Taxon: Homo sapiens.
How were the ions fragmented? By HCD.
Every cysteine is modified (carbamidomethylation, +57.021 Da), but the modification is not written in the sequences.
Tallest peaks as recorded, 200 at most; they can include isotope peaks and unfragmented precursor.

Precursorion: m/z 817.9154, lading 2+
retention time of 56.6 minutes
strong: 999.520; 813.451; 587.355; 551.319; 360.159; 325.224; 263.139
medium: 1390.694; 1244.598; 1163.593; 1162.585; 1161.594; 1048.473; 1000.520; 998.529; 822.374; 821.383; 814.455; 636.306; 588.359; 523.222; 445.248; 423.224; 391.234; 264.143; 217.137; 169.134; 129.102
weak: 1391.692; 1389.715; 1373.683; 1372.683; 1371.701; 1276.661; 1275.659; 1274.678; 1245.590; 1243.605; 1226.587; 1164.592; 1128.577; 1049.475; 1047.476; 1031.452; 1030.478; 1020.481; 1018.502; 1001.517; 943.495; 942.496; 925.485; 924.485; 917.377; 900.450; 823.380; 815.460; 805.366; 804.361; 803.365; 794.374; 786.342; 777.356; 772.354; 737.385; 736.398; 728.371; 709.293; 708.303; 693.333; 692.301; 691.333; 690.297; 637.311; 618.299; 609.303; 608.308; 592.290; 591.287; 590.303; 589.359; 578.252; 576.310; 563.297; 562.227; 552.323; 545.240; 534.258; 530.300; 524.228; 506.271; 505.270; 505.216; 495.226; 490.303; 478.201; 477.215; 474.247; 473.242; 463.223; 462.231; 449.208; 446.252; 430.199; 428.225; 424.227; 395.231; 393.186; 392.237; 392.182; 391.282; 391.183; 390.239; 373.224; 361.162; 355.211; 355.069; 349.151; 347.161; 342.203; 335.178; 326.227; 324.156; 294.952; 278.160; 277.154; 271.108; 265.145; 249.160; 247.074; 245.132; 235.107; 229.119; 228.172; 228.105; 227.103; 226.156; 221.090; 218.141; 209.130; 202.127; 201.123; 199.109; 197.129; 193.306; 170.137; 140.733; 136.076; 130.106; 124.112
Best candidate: IMDLYGQ[Deamidated]PEPVKPF (low) / IMDLYGQPEPVKPF as its M+1 isotope (very low)
The extra dalton could be deamidation or an isotope peak.
Species: Homo sapiens
Observed mass: 1633.816 Da
What each peak is for the leading candidate: 136.08: Imm-Y, 169.13: PV-CO internal, 170.14: PV-CO internal iso1, 197.13: PV internal, 199.11: Q[Deamidated]P-CO internal, 201.12: DL-CO internal, 217.14: a2, 218.14: a2 iso1, 221.09: YG internal, 226.16: KP internal, 227.10: Q[Deamidated]P internal, 228.11: Q[Deamidated]P internal iso1, 228.17: VK internal, 229.12: DL internal, 245.13: b2, 247.07: MD internal, 249.16: LY-CO internal, 263.14: y2, 264.14: y2 iso1, 265.15: y2 iso2, 277.15: LY internal, 278.16: LY internal iso1, 324.16: PEP internal, 325.22: PVK internal, 326.23: PVK internal iso1, 360.16: b3, 361.16: b3 iso1, 373.22: y3-H2O, 391.23: y3, 392.18: DLY internal, 392.24: y3 iso1, 393.19: DLY internal iso1, 423.22: PEPV internal, 424.23: PEPV internal iso1, 445.25: a4, 446.25: a4 iso1, 473.24: b4, 474.25: b4 iso1, 490.30: y4, 523.22: MDLY internal, 524.23: MDLY internal iso1, 551.32: PEPVK internal, 552.32: PEPVK internal iso1, 587.36: y5, 588.36: y5 iso1, 589.36: y5 iso2, 608.31: a5, 618.30: b5-H2O, 636.31: b5, 637.31: b5 iso1, 693.33: b6, 794.37: a7, 804.36: b7-H2O, 805.37: b7-H2O iso1, 813.45: y7, 814.46: y7 iso1, 815.46: y7 iso2, 822.37: b7, 823.38: b7 iso1, 924.49: y8-H2O, 925.49: y8-H2O iso1, 942.50: y8, 943.50: y8 iso1, 999.52: y9, 1000.52: y9 iso1, 1001.52: y9 iso2, 1031.45: b9-NH3, 1048.47: b9, 1049.48: b9 iso1, 1162.59: y10, 1163.59: y10 iso1, 1164.59: y10 iso2, 1226.59: b11-H2O, 1244.60: b11, 1275.66: y11, 1276.66: y11 iso1, 1372.68: b12, 1373.68: b12 iso1, 1390.69: y12, 1391.69: y12 iso1